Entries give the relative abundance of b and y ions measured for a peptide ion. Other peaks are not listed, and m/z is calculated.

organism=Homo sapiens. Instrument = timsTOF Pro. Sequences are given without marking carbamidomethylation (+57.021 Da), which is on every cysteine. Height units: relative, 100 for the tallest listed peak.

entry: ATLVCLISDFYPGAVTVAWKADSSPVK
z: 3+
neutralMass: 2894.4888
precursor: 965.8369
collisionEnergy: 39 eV
mz: [1017.536, 1063.034, 1176.118, 1120.571, 1233.622, 888.470, 1019.518, 806.938, 771.443, 658.359, 545.275, 858.475, 1256.133, 1362.209]
RelativeIntensity: [100, 100, 85, 80, 77, 74, 74, 73, 71, 67, 60, 51, 51, 38]
ion: ["y9", "y20++", "y22++", "b10", "b23++", "y17++", "y19++", "y16++", "b7", "b6", "b5", "b8", "y23++", "y25++"]

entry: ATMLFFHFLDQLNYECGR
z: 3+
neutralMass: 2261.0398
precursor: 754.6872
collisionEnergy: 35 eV
mz: [676.329, 979.965, 1045.485, 612.299, 911.404, 849.888, 923.422, 521.214, 392.171, 848.412, 995.481, 684.277, 1039.463, 1578.777, 1223.592, 1108.565, 798.320, 498.244]
RelativeIntensity: [100, 78, 62, 60, 48, 46, 46, 43, 40, 39, 38, 33, 32, 23, 22, 21, 11, 5]
ion: ["b11++", "y15++", "y16++", "b10++", "y7", "y13++", "y14++", "y4", "y3", "b7", "b8", "y5", "y8", "b13", "b10", "b9", "y6", "b8++"]

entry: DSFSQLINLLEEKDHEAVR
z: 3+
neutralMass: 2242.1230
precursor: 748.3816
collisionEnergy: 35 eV
mz: [947.505, 783.418, 1021.039, 903.989, 613.312, 437.167, 611.326, 839.960, 1064.555, 726.876, 854.448, 565.225, 1018.520, 1225.617, 949.960, 983.490, 669.854, 726.353, 1112.533, 345.224, 1452.744]
RelativeIntensity: [100, 60, 59, 54, 53, 53, 48, 43, 42, 41, 38, 34, 34, 34, 32, 32, 31, 30, 25, 22, 16]
ion: ["y16++", "y13++", "y17++", "y15++", "y10++", "b4", "y5", "y14++", "y18++", "y12++", "y7", "b5", "b9", "y10", "b16++", "y8", "y11++", "y6", "y9", "y3", "y12"]

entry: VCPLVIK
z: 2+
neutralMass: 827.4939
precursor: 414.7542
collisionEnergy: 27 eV
mz: [729.433, 569.312, 470.243, 359.265, 472.349, 260.197, 260.106, 357.159]
RelativeIntensity: [100, 95, 63, 62, 62, 55, 54, 37]
ion: ["y6", "b5", "b4", "y3", "y4", "y2", "b2", "b3"]

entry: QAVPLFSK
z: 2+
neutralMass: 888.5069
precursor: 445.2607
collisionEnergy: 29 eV
mz: [494.297, 591.350, 234.145, 761.456, 299.171, 690.419, 381.213, 743.409]
RelativeIntensity: [100, 76, 55, 42, 41, 39, 33, 19]
ion: ["y4", "y5", "y2", "y7", "b3", "y6", "y3", "b7"]

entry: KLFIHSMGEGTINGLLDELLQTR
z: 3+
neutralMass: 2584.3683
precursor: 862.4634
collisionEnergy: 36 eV
mz: [799.922, 1271.695, 714.869, 914.492, 987.547, 857.470, 856.464, 522.271, 601.305, 1157.652, 743.380, 1201.603, 913.977, 1172.602, 636.351, 874.463, 517.309, 978.498, 692.893, 404.225, 1100.631, 1035.040, 630.393, 657.847, 1043.534, 759.436, 726.430, 1100.556, 1091.583]
RelativeIntensity: [100, 99, 96, 71, 68, 67, 64, 64, 63, 61, 57, 54, 52, 52, 51, 49, 48, 47, 44, 43, 42, 39, 39, 39, 39, 29, 26, 23, 19]
ion: ["b15++", "y11", "b13++", "b8", "y8", "b7", "b16++", "b9++", "b11++", "y10", "b14++", "b11", "b17++", "y21++", "y11++", "y7", "y4", "b18++", "y12++", "y3", "y9", "b19++", "y5", "b12++", "b9", "y6", "b6", "b10", "b20++"]

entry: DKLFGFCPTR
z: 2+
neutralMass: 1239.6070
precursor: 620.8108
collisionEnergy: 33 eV
mz: [965.455, 737.340, 276.167, 244.129, 680.318, 504.282, 357.213, 561.303, 373.219]
RelativeIntensity: [100, 61, 22, 17, 14, 13, 13, 8, 7]
ion: ["b8", "y6", "y2", "b2", "y5", "b4", "b3", "b5", "y3"]

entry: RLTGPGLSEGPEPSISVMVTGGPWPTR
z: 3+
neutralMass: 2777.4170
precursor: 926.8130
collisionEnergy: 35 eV
mz: [744.387, 904.964, 789.910, 871.442, 328.679, 1203.610, 646.336, 770.394, 656.352, 373.219, 839.444, 1101.551, 1677.881, 533.288, 713.373, 695.420, 1204.599, 970.510, 1062.044, 1200.619, 1005.022, 905.961, 1033.533, 968.516, 1287.651, 1194.611, 582.336, 782.452, 954.498]
RelativeIntensity: [100, 94, 84, 77, 58, 55, 48, 44, 43, 39, 39, 36, 35, 31, 31, 30, 29, 29, 28, 28, 28, 26, 24, 22, 21, 19, 12, 12, 4]
ion: ["y14++", "b18++", "b16++", "y8", "y5++", "b24++", "b13++", "y7", "y5", "y3", "b17++", "y10", "b17", "b11++", "y6", "b7", "y24++", "y9", "b22++", "y11", "b20++", "y17++", "b21++", "b10", "y12", "b12", "b6", "b8", "b19++"]

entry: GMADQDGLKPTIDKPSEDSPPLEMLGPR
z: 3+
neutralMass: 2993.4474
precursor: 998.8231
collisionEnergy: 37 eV
mz: [1104.073, 762.872, 912.497, 1040.025, 1096.582, 1524.736, 1342.631, 1009.550, 892.430, 1211.609, 815.444]
RelativeIntensity: [100, 92, 89, 78, 73, 67, 65, 51, 43, 36, 27]
ion: ["y20++", "y14++", "y8", "y19++", "y10", "y14", "b13", "y9", "b17++", "y11", "y7"]

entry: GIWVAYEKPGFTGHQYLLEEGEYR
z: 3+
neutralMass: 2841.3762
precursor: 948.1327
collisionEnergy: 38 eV
mz: [653.289, 1194.069, 948.450, 917.949, 1299.622, 836.418, 1031.033, 782.332, 895.416, 1171.563, 1095.555, 819.404, 456.261, 357.192, 527.298, 1493.702, 1158.550, 1008.500, 1243.603, 1077.019, 1012.497, 772.388, 1044.551, 1253.108, 448.211, 947.499]
RelativeIntensity: [100, 83, 80, 79, 76, 65, 61, 57, 53, 53, 51, 51, 46, 46, 45, 45, 42, 41, 41, 38, 37, 30, 27, 25, 21, 21]
ion: ["y5", "y20++", "y16++", "b16++", "y10", "b15++", "b18++", "y6", "y7", "y9", "b19++", "b7", "b4", "b3", "b5", "y12", "y19++", "y8", "y21++", "y18++", "y17++", "b14++", "b9", "b22++", "y7++", "b8"]